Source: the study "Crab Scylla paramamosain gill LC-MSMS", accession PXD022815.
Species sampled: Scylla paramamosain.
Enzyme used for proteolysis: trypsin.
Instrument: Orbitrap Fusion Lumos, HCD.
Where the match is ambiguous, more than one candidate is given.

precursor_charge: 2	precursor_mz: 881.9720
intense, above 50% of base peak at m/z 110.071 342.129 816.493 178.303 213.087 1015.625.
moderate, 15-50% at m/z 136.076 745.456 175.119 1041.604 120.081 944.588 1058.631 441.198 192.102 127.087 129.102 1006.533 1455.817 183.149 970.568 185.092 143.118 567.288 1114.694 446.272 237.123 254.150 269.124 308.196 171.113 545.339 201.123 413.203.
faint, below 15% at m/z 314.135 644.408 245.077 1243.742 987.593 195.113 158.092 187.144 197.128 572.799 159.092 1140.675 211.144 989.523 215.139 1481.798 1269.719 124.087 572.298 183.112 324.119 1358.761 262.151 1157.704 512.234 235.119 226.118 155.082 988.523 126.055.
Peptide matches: none found